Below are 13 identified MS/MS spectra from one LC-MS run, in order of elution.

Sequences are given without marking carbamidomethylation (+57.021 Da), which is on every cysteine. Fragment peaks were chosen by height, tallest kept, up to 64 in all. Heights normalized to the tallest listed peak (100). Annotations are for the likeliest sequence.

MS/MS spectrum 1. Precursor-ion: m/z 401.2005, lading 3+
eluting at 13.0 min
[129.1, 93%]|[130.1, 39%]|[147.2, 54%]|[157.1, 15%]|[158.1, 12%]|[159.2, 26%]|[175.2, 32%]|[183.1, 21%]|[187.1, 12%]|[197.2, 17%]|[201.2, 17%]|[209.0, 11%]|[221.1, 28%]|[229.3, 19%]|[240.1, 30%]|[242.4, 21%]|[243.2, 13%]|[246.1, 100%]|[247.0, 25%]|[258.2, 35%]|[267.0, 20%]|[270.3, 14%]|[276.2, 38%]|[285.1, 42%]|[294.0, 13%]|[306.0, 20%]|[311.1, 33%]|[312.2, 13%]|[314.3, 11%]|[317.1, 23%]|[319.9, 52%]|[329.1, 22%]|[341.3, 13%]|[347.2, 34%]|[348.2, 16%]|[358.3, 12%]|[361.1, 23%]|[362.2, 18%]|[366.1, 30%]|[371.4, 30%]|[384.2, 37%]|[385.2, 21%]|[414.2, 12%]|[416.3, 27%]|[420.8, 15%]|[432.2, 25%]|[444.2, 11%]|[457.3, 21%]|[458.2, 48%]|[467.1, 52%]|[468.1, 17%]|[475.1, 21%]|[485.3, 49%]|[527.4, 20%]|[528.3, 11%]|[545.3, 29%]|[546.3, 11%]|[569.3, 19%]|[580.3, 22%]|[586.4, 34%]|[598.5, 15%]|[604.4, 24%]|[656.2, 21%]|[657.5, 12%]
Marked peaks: 129.1: y1-H2O+, 147.2: y1+, 485.3: b4+, 285.1: b2+, 276.2: y2+, 384.2: b3+, 347.2: y3+, 604.4: y5+, 580.3: b5-H2O+
Candidate: M[Oxidation]HVTIEQAEK
Assignment confidence: firm, 98%
Not ruled out: n/a
Taxon: Methylorubrum extorquens

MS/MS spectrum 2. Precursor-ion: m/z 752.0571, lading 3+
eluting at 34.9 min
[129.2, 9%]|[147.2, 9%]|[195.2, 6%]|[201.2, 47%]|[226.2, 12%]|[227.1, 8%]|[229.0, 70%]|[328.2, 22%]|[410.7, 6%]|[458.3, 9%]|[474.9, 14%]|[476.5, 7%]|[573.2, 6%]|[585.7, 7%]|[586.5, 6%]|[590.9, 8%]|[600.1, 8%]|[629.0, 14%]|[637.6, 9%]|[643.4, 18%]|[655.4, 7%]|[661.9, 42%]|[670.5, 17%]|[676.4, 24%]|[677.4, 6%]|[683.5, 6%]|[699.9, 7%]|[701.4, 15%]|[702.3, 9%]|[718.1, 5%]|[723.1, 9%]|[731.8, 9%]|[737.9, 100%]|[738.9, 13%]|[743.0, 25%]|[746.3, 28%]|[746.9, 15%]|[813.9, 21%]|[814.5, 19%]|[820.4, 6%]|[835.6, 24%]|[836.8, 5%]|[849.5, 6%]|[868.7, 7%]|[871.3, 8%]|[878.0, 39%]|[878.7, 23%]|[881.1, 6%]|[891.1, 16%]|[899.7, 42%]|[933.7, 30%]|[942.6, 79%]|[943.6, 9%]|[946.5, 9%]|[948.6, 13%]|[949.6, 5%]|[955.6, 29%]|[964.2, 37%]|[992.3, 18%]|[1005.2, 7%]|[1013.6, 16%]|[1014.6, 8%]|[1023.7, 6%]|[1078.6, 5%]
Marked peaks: 229.0: b5++, 899.7: y16++, 661.9: y18+++, 964.2: y17++, 746.3: precursor-H2O+++, 328.2: b4+, 813.9: b15++, 814.5: y14++, 643.4: y17+++, 992.3: y18++, 1013.6: y9+, 1014.6: y9+ isotope, 871.3: b9+, 683.5: y12-H2O++
Candidate: AAKGEVAEDWSPEVRIGLNGR
Assignment confidence: good, 90%
Not ruled out: n/a
Taxon: Methylorubrum extorquens

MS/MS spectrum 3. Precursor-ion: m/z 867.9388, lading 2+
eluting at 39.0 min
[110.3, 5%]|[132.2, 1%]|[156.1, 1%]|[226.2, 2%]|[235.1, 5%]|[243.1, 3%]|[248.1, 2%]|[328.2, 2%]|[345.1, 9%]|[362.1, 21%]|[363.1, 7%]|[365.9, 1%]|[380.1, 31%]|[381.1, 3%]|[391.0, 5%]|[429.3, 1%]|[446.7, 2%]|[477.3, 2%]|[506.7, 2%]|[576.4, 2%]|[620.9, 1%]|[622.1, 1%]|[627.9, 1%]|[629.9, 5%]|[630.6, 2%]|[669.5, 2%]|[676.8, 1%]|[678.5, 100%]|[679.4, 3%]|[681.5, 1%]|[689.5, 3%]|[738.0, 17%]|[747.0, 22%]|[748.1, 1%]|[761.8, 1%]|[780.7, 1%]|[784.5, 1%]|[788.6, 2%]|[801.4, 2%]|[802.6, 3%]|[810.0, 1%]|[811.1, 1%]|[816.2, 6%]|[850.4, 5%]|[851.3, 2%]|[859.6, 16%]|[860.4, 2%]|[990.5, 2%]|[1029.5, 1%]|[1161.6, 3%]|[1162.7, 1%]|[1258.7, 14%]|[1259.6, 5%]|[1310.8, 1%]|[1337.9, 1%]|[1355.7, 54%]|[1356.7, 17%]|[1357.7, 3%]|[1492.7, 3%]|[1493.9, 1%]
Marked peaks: 678.5: y13++, 1355.7: y13+, 380.1: b3+, 747.0: y14++, 362.1: b3-H2O+, 1356.7: y13+ isotope, 738.0: y14-H2O++, 1258.7: y12+ or b12+, 345.1: y3-H2O+, 110.3: imm. H, 689.5: y6+, 1492.7: y14+, 1161.6: y11+, 381.1: b3+ isotope, 243.1: b2+, 576.4: y5+, 1162.7: y11+ isotope, 1493.9: y14+ isotope
Candidate: NQHPPGNMAVLVNSTR
Assignment confidence: firm, 99%
Not ruled out: n/a
Taxon: Methylorubrum extorquens

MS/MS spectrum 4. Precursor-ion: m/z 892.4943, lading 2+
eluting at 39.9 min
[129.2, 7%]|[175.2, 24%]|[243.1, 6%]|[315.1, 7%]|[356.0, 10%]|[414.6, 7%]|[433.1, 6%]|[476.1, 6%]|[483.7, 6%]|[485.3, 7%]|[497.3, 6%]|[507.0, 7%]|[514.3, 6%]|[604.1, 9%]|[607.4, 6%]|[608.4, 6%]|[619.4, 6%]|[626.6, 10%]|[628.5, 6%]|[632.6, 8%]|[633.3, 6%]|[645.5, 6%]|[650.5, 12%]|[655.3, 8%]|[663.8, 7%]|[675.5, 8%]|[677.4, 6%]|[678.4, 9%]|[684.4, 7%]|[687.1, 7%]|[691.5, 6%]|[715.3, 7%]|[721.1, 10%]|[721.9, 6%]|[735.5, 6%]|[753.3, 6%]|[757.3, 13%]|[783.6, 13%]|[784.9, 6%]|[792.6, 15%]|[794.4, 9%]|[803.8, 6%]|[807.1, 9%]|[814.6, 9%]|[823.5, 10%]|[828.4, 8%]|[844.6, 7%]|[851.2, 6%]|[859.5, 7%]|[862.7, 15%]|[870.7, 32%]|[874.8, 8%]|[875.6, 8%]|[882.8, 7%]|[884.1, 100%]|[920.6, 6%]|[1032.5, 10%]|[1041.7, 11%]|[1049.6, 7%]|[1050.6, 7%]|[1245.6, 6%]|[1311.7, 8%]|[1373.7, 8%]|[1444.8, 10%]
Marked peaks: 175.2: y1+, 1032.5: y10-NH3+, 814.6: y15++ or b7-H2O+, 129.2: a1+, 1049.6: y10+, 315.1: a3+, 735.5: b6+
Candidate: RGETKYPPVSGINPLR
Assignment confidence: good, 90%
Not ruled out: n/a

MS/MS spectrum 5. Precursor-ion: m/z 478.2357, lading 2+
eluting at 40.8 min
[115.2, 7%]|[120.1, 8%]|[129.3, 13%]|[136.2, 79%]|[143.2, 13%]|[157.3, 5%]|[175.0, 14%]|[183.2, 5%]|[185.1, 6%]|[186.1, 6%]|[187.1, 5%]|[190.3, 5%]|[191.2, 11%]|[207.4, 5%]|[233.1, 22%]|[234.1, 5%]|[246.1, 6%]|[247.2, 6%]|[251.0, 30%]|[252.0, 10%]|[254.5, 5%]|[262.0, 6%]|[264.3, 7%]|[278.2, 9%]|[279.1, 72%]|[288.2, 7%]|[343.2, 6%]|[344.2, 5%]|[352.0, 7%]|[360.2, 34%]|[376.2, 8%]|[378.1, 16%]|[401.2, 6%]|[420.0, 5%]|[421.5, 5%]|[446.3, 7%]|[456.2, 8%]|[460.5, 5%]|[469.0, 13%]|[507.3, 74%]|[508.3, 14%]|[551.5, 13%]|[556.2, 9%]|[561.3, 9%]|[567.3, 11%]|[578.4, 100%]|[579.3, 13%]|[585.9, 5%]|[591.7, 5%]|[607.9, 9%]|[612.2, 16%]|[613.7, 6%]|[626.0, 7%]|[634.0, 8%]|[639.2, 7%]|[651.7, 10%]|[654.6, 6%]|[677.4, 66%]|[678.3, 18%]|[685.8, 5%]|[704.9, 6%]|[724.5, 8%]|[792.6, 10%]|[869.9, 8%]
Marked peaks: 578.4: y6+, 507.3: y5+, 279.1: b2+, 677.4: y7+, 360.2: y4+, 251.0: a2+, 678.3: y7+ isotope, 378.1: b3+, 175.0: y1+, 508.3: y5+ isotope, 579.3: y6+ isotope, 561.3: y6-NH3+, 120.1: imm. F, 246.1: y2+, 343.2: y4-NH3+
Candidate: YDVAFGGAR
Assignment confidence: firm, 99%
Not ruled out: n/a
Taxon: Methylorubrum extorquens

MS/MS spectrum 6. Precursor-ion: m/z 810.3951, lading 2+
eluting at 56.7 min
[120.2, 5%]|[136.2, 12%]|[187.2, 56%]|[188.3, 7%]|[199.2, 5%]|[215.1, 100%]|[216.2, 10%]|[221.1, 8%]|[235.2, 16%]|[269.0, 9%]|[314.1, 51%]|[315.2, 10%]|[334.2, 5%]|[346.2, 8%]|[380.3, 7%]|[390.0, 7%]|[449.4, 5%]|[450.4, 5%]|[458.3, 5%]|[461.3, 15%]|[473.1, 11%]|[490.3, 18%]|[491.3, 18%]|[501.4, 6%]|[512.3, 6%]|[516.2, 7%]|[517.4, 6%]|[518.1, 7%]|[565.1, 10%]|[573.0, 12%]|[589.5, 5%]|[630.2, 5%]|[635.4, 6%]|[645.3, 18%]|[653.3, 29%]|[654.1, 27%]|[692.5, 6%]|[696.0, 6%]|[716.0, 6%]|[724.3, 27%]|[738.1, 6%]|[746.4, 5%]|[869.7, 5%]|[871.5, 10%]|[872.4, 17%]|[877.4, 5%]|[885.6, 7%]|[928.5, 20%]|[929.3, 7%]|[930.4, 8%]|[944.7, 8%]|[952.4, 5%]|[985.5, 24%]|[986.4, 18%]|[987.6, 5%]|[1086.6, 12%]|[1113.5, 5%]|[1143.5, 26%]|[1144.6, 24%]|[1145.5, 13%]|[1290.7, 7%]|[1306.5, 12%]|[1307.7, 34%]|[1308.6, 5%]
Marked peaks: 215.1: b2+, 187.2: a2+, 314.1: b3+, 653.3: y7+, 724.3: y8+, 1143.5: y13+, 985.5: y11+, 928.5: y10+, 986.4: y11+ isotope, 490.3: y6+, 1306.5: y14+, 136.2: imm. Y, 1086.6: y12+, 473.1: y6-NH3+, 871.5: y9+, 346.2: y4+, 516.2: b5-H2O+, 929.3: y10+ isotope, 692.5: b7+, 120.2: imm. F, 449.4: a4+
Candidate: TLVYGTGGFAYGSGGGR
Assignment confidence: firm, 99%
Not ruled out: n/a

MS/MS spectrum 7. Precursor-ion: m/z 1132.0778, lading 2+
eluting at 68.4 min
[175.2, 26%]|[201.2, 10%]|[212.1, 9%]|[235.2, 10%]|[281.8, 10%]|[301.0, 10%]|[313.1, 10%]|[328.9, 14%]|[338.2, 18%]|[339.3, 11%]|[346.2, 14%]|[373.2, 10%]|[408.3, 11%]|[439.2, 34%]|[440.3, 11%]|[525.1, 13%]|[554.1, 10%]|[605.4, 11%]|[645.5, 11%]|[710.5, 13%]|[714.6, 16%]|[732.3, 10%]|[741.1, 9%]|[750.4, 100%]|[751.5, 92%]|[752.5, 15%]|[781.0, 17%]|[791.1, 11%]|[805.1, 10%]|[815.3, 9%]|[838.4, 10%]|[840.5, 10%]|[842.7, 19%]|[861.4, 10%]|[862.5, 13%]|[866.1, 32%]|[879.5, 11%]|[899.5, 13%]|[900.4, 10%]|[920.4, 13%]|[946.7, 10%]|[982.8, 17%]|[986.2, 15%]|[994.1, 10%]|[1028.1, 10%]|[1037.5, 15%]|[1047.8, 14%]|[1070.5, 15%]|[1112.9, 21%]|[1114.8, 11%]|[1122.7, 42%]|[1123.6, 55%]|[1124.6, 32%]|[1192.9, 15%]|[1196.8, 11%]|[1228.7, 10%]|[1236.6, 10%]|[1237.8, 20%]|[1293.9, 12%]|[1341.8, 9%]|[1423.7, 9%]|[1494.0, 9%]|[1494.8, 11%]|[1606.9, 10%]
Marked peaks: 750.4: y6+, 1122.7: y9+, 439.2: y3+, 175.2: y1+, 338.2: y2+, 440.3: y3+ isotope, 861.4: y7-NH3+ or y15++, 732.3: y6-H2O+, 1236.6: y10+, 1606.9: y14+
Candidate: VGSISVNNAQGNPFQPTITYR
Assignment confidence: firm, 99%
Not ruled out: n/a

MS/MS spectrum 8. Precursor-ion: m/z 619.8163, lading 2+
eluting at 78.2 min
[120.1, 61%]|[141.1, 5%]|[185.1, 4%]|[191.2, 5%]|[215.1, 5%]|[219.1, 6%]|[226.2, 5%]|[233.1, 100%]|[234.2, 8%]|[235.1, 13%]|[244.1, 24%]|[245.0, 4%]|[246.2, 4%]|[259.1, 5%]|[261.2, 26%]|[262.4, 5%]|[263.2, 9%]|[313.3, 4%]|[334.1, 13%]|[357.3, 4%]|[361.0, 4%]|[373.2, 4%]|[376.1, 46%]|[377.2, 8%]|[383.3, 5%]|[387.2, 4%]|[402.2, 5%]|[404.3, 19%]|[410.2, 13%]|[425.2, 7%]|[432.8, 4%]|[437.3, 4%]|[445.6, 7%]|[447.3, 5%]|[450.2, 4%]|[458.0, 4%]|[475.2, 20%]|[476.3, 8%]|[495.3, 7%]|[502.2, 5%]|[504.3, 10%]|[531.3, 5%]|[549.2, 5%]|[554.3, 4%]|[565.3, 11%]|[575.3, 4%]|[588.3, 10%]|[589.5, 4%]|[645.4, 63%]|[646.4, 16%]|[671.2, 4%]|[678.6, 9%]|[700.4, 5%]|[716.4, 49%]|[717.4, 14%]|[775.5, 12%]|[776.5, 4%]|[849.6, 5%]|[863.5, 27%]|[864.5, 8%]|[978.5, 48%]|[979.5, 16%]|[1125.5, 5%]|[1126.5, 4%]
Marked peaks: 233.1: a2+, 645.4: y6+, 120.1: imm. F, 716.4: y7+, 978.5: y9+, 376.1: b3+, 863.5: y8+, 261.2: b2+, 244.1: y2+, 475.2: y4+, 404.3: y3+, 646.4: y6+ isotope, 979.5: y9+ isotope, 717.4: y7+ isotope, 588.3: y5+, 864.5: y8+ isotope, 377.2: b3+ isotope, 476.3: y4+ isotope, 495.3: a4+, 226.2: y2-H2O+, 1125.5: y10+, 589.5: y5+ isotope, 1126.5: y10+ isotope, 387.2: y3-NH3+
Candidate: LFDFAGLACPK
Assignment confidence: firm, 99%
Not ruled out: n/a

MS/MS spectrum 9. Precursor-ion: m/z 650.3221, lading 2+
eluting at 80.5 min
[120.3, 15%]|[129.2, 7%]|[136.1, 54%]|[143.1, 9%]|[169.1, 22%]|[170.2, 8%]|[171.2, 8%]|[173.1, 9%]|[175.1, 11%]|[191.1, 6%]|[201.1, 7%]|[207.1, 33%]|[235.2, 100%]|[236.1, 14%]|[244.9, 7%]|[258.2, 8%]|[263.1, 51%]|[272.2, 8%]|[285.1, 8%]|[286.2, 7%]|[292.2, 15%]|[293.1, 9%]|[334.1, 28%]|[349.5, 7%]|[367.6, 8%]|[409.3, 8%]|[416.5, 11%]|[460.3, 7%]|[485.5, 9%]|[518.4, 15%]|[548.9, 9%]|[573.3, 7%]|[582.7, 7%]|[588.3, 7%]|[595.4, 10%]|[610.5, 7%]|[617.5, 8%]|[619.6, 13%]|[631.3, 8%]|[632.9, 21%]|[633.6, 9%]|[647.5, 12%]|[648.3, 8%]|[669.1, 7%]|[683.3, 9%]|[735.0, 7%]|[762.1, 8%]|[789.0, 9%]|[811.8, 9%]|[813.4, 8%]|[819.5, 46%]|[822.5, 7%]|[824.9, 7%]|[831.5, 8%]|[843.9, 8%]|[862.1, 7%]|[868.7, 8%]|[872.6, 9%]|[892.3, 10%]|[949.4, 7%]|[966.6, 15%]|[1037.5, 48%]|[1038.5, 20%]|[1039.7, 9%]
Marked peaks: 235.2: a2+, 263.1: b2+, 1037.5: y8+, 819.5: y6+, 334.1: b3+, 1038.5: y8+ isotope, 120.3: imm. F, 966.6: y7+, 518.4: y4+, 175.1: y1+, 949.4: y7-NH3+, 244.9: b2-H2O+
Candidate: YVAFWDLTER
Assignment confidence: firm, 99%
Not ruled out: n/a

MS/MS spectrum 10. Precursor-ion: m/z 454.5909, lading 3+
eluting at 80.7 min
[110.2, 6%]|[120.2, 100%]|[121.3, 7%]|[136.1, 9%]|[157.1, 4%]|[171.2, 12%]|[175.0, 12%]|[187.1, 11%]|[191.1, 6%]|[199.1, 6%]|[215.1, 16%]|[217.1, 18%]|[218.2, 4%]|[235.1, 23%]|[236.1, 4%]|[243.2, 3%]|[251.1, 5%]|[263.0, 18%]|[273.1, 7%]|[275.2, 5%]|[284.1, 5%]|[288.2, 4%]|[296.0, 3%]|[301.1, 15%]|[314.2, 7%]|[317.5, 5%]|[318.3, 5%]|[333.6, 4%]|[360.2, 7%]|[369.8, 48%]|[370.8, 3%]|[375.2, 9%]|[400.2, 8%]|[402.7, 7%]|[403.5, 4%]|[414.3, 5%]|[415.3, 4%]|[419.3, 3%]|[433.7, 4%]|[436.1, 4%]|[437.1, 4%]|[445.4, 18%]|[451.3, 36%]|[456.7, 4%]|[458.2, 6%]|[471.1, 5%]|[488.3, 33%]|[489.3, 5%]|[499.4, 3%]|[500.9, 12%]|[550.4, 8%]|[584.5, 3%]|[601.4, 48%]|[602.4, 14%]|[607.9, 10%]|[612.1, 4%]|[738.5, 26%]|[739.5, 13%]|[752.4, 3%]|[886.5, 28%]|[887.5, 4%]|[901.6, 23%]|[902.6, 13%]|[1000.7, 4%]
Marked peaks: 120.2: imm. F, 601.4: y5+, 369.8: y6++, 451.3: y7++, 488.3: y4+, 738.5: y6+, 235.1: a2+, 901.6: y7+, 263.0: b2+, 301.1: y5++, 602.4: y5+ isotope, 739.5: y6+ isotope, 902.6: y7+ isotope, 175.0: y1+, 500.9: y8++, 607.9: y10++, 136.1: imm. Y, 375.2: y3+, 550.4: y9++, 110.2: imm. H, 489.3: y4+ isotope, 288.2: y2+, 1000.7: y8+, 157.1: y1-H2O+
Candidate: FDVVYHLLSLR
Assignment confidence: firm, 99%
Not ruled out: n/a
Taxon: Methylorubrum extorquens

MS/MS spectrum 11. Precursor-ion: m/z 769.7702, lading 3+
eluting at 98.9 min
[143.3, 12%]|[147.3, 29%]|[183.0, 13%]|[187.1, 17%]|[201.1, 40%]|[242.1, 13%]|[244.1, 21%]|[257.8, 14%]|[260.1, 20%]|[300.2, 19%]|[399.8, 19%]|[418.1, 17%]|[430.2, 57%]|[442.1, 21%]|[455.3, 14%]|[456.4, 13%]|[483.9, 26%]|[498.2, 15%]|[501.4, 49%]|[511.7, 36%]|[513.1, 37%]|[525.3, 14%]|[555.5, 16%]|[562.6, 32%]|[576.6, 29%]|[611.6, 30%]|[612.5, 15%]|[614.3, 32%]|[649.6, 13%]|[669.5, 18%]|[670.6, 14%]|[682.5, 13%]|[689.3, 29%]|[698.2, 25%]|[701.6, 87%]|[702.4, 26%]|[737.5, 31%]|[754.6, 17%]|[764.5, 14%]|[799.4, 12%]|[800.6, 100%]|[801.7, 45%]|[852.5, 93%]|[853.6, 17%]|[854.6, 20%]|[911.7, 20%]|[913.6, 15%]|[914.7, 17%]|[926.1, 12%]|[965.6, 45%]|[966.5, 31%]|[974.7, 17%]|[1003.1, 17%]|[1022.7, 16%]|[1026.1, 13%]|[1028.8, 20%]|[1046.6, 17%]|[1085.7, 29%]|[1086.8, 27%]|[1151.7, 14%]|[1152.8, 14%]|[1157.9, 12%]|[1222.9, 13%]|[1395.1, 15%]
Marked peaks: 800.6: y8+, 852.5: b8+, 701.6: y7+, 430.2: y4+, 501.4: y5+, 965.6: b9+, 801.7: y8+ isotope, 511.7: b10++, 614.3: y6+, 737.5: b7+, 966.5: b9+ isotope, 611.6: b12++, 576.6: b11++, 147.3: y1+, 1085.7: y11+, 702.4: y7+ isotope, 698.2: b14++, 260.1: y2+, 1028.8: y10+, 300.2: b3+, 853.6: b8+ isotope, 187.1: y3++, 754.6: b15++, 1022.7: b10+, 913.6: y9+, 1151.7: b11+, 143.3: a2+
Candidate: GLERAPIDIGEAGDIVSIAGLLK
Assignment confidence: firm, 99%
Not ruled out: n/a
Taxon: Methylorubrum extorquens

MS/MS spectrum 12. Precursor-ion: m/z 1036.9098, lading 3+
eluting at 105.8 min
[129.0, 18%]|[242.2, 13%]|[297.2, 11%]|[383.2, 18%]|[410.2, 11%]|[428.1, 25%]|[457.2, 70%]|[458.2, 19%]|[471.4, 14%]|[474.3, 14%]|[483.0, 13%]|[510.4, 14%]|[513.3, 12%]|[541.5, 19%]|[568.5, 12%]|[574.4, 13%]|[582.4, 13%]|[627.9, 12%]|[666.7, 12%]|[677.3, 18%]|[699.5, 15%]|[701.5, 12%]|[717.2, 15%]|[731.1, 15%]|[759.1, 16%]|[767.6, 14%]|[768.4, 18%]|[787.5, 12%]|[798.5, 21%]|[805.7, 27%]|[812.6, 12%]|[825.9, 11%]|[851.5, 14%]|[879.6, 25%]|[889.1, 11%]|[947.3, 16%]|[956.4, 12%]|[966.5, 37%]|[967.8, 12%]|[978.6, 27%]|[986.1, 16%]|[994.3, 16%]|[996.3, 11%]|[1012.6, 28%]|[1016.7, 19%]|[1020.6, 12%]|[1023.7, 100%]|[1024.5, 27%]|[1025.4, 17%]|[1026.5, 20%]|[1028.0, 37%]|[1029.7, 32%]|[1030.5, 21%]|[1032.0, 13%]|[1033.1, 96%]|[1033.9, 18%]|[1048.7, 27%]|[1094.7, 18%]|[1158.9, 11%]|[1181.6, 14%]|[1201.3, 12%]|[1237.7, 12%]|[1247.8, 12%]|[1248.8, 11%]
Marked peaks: 1023.7: y11+, 457.2: y5+, 966.5: y10+, 978.6: b10+, 879.6: b9+, 798.5: y8+, 1016.7: y21++, 458.2: y5+ isotope, 768.4: b16++, 1094.7: y12+, 759.1: b16-H2O++, 699.5: y7+, 1181.6: y13+, 242.2: b3+, 1247.8: b13+, 1248.8: b13+ isotope
Candidate: LGALKPEAVVVGLTEGFFVSAGPAVLEPGGAR
Assignment confidence: good, 90%
Not ruled out: n/a
Taxon: Methylorubrum extorquens

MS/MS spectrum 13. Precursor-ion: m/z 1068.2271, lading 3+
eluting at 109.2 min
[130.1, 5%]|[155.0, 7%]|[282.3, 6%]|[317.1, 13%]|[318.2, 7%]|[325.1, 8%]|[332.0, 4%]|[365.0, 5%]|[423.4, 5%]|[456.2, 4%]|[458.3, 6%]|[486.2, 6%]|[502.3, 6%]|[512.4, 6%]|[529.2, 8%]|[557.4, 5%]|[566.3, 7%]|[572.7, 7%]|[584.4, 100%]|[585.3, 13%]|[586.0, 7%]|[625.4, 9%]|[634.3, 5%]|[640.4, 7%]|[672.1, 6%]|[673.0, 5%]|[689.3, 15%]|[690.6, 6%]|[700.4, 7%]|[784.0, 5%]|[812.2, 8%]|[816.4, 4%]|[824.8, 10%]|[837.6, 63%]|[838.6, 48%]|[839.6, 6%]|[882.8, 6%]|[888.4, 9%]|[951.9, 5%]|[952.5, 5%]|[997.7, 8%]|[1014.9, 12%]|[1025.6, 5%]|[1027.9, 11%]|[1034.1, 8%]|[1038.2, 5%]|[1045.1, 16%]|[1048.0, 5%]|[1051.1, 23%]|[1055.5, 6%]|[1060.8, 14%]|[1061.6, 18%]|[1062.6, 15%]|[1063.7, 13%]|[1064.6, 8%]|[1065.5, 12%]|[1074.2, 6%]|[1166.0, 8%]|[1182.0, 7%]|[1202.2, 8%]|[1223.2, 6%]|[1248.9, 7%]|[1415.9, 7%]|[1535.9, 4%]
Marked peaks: 584.4: y6+, 837.6: y9+, 1061.6: y22++, 585.3: y6+ isotope, 317.1: y3+, 529.2: a5+, 1415.9: y29++, 1223.2: b24-H2O++, 486.2: b4+, 130.1: y1-NH3+, 557.4: b5+
Candidate: WEGLAPEQIGDALALIGDTSDNVPGVPGIGLK
Assignment confidence: good, 90%
Not ruled out: n/a
Taxon: Methylorubrum extorquens

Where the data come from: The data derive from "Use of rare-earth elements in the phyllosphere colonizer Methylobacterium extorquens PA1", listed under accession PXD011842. Derived from Methylorubrum extorquens PA1. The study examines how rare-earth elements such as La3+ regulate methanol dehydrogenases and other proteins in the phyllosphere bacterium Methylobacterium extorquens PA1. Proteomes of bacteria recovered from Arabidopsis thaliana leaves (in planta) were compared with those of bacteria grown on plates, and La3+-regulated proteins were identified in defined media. Conditions of this sample: strain: PA1; material: bacterial cells. Peptides were generated by digestion with trypsin. MS/MS on Orbitrap Fusion, fragmentation by HCD. Fragment masses are of low resolution, good to about 0.5 m/z.